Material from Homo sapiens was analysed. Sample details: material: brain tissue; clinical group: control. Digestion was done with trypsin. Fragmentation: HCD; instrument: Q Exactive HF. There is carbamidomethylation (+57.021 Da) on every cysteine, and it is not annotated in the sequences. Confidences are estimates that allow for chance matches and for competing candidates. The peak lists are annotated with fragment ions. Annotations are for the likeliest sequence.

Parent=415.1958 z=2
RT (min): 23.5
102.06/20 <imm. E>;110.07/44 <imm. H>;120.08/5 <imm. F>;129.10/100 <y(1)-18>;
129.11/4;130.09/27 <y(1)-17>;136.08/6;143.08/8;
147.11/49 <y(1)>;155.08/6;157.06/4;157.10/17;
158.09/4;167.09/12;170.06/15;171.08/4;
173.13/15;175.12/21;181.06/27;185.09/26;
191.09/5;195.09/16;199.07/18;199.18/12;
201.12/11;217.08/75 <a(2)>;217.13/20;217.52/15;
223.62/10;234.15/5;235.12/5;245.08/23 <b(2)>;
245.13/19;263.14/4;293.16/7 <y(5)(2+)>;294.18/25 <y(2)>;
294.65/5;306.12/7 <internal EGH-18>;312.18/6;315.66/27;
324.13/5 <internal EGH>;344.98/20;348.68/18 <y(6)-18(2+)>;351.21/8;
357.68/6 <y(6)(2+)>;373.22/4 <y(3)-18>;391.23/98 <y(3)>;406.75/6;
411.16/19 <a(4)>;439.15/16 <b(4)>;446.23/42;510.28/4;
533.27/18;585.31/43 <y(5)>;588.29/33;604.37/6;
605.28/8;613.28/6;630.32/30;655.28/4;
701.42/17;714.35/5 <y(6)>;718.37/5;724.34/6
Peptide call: DEGHPFK
Est. probability: 95%
Modified residues: none
Molecular formula: C37H52N10O12
Calculated monoisotopic mass: 828.3766 Da
Error: +0.5 ppm
Matched intensity: 52%
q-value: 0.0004
From protein: Reticulon-1 (RTN1, Q16799)
Position in protein: 652-658
Taxon: Homo sapiens
Precursor neutral mass: 828.377 Da
Cleavage: one end was not made by the enzyme
Residues the ladder does not order: G3-H4